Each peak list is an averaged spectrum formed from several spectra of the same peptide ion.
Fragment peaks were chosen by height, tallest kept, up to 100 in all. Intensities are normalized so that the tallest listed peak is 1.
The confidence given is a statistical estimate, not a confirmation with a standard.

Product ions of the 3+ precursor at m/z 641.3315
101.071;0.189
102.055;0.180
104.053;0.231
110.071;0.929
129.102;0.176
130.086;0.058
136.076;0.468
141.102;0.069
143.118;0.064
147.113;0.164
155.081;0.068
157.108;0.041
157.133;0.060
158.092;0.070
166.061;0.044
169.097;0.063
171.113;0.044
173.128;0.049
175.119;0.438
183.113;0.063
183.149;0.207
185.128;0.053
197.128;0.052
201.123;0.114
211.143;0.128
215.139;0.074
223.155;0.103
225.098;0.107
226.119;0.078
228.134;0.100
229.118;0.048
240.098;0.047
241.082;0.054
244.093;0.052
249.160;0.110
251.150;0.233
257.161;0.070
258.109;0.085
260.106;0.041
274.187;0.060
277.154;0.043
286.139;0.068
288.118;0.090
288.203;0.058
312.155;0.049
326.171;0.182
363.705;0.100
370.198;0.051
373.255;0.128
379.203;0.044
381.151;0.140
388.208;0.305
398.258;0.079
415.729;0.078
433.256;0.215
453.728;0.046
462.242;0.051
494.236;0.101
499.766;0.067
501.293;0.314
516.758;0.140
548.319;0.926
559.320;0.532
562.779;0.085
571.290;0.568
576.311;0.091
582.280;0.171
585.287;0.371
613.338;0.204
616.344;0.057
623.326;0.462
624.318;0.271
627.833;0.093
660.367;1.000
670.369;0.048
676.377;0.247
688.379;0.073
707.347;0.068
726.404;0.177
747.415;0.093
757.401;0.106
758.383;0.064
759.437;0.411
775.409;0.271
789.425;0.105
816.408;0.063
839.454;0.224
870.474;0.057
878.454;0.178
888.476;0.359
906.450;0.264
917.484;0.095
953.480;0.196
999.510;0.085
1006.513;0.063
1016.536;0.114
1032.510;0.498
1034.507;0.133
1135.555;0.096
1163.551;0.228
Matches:
1. LYRPGTSMQEVTGEVVR - 99%
Share of listed intensity explained: 43%; Stretches of unproven order: L1-Y2, P4-T6, G13-E14
Explained peaks: y1 (175.119); y2 (274.187); y3 (373.255); y5 (559.320); y6 (660.367); y7 (759.437); y8 (888.476); y9 (1016.536); b2 (277.154); b3 (433.256); b6 (688.379); b7 (775.409); b7 2+ (388.208); b8 (906.450); b8 2+ (453.728); b9 (1034.507); b10 (1163.551); b10 2+ (582.280); y1-H2O (157.108); y1-NH3 (158.092); y2-NH3 (257.161); y8-H2O (870.474); y9-NH3 (999.510); y9-H2O 2+ (499.766); b6-H2O (670.369); b7-H2O (757.401); b7-NH3 (758.383); b7-H2O 2+ (379.203); a2 (249.160); a7 (747.415); a8 (878.454); a9 (1006.513); a10 (1135.555); int(GEV) (286.139); int(TGE) (288.118); Q immonium (101.071); E immonium (102.055); M immonium (104.053); Y immonium (136.076)

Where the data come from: Sample source (organism): Escherichia coli. Fragmentation was carried out by HCD.